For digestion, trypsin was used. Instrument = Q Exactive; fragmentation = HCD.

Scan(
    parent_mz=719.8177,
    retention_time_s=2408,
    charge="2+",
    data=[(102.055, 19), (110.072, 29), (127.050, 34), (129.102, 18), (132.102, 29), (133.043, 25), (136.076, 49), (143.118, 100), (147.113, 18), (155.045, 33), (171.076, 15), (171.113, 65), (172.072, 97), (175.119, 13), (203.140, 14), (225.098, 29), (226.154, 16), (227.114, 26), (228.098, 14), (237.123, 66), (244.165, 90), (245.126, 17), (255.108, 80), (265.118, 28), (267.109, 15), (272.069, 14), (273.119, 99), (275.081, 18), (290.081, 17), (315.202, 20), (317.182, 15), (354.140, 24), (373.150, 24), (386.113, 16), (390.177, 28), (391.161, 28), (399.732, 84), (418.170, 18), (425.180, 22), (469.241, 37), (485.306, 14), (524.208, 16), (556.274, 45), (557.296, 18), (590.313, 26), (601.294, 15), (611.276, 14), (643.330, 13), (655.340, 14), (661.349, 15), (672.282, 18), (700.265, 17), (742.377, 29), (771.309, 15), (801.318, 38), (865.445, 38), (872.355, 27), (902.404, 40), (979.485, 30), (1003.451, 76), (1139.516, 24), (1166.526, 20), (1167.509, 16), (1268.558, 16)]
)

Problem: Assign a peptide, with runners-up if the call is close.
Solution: GNTYTC[Carbamidomethyl]SVSHEAL (0.99)

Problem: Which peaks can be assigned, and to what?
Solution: E immonium = 102.055, H immonium = 110.072, y1 = 132.102, C(cam) immonium = 133.043, Y immonium = 136.076, b2-NH3 = 155.045, b2 = 172.072, y2 = 203.140, a3 = 245.126, b3-H2O = 255.108, b3 = 273.119, internal SHE = 354.140, b4-H2O = 418.170, internal SHEA = 425.180, y4 = 469.241, y5 = 556.274, y6 = 655.340, y7 = 742.377, y8 = 902.404, y9 = 1003.451, y10 = 1166.526

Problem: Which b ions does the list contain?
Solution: b2 and b3.

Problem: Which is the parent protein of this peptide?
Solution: Ig-like domain-containing protein (A0ABI7Y1N6), residues 358 to 370 (shared; other genes: 20).